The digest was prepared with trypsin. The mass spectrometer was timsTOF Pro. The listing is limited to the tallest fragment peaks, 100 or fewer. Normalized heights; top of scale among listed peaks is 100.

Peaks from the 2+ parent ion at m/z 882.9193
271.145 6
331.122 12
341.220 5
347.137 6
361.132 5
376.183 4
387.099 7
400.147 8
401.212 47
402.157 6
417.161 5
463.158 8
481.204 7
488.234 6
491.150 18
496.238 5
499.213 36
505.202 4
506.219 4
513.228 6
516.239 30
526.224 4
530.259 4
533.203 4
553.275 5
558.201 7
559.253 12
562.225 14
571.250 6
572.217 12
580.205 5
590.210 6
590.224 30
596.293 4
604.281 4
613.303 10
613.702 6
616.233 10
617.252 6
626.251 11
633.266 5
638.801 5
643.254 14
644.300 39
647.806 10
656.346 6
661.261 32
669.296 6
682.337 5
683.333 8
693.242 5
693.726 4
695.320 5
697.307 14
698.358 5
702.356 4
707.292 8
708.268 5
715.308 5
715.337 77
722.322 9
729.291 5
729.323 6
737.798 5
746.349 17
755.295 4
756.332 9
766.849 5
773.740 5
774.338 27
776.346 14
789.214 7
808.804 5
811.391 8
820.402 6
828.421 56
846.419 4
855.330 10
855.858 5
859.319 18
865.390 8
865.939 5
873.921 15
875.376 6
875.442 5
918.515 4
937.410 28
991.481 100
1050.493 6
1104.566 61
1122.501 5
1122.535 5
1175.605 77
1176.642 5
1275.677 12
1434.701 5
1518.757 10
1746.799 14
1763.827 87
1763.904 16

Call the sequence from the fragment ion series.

With a charge of 2+, the precursor at m/z 882.9193 amounts to 1763.824 Da as a neutral molecule.

y ions in order from the C-terminus, measured from water plus a proton (19.018):
y ion 401.212: +382.194 = an unread stretch
y ion 516.239: +115.027 = D
y ion 644.300: +128.061 = Q
y ion 715.337: +71.037 = A
y ion 828.421: +113.084 = L/I
y ion 991.481: +163.060 = Y
y ion 1104.566: +113.085 = L/I
y ion 1175.605: +71.039 = A
y ion 1434.701: +259.096 = a gap that may be C(+57.02) + V, or M + Q (this step gives no order)
Last y ion to MH+: 330.13 = an unread stretch

The b ladder begins at 1.007 (a proton) and is read from the N-terminus:
b ion 331.122: +330.115 = an unread stretch
b ion 491.150: +160.028 = C(+57.02)
b ion 590.224: +99.074 = V
b ion 661.261: +71.037 = A
b ion 774.338: +113.077 = L/I
b ion 937.410: +163.072 = Y
b ion 1050.493: +113.083 = L/I

These singly charged ions give only part of the sequence: [330.115]C(cam)VALYLAQD[382.194]. Leu and Ile weigh the same, so both are written L.

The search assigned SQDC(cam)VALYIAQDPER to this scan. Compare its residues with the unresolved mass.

The gap of 330.115 is SQD, calculated 330.118.
The gap of 382.194 is PER, calculated 382.196.
Its calculated mass is 1763.815 Da, and the precursor gives 1763.824.

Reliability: 99%
Peak identities: 991.481 is y8, 715.337 is y6, 1175.605 is y10, 1104.566 is y9, 828.421 is y7, 401.212 is y3, 644.300 is y5, 499.213 is y4-NH3, 661.261 is b6, 590.224 is b5, 516.239 is y4, 937.410 is b8, 774.338 is b7, 491.150 is b4, 746.349 is a7, 873.921 is parent-H2O(2+), 562.225 is a5, 643.254 is b6-H2O, 572.217 is b5-H2O, 331.122 is b3, 756.332 is b7-H2O, 811.391 is y7-NH3, 463.158 is a4, 1050.493 is b9, 1434.701 is y12, 766.849 is y13-NH3(2+), 496.238 is y8(2+), 633.266 is a6